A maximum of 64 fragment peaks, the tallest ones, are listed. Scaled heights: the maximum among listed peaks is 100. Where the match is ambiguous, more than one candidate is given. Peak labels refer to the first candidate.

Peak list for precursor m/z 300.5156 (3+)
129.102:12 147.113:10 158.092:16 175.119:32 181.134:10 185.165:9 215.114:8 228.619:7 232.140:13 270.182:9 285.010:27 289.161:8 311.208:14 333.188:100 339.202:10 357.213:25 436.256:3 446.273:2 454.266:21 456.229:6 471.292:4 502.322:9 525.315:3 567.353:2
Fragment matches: [(333.188, "y3"), (175.119, "y1"), (357.213, "b3"), (454.266, "b4"), (158.092, "y1-NH3"), (232.140, "y2"), (339.202, "b3-H2O"), (215.114, "y2-NH3"), (525.315, "y5-H2O"), (436.256, "b4-H2O"), (446.273, "y4"), (567.353, "b5")]
Best match: KLDPITGR - 99%
Modified residues: none | Mass error: +1.5 ppm | Intensity explained: 65% | Backbone bonds with an ion: 5 of 7 | From protein: Heterogeneous nuclear ribonucleoprotein D0 (HNRNPD, Q14103) | Position in protein: 129-136

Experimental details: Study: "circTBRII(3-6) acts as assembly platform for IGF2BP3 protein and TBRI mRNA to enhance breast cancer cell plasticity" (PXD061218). The sample under study is from Homo sapiens. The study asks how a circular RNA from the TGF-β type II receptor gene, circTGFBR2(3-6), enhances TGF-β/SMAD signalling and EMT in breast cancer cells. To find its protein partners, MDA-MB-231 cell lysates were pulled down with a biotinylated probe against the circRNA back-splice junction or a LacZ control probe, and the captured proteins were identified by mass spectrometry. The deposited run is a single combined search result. Proteins were subjected to digestion with trypsin. These are HCD spectra acquired on Orbitrap Exploris 480.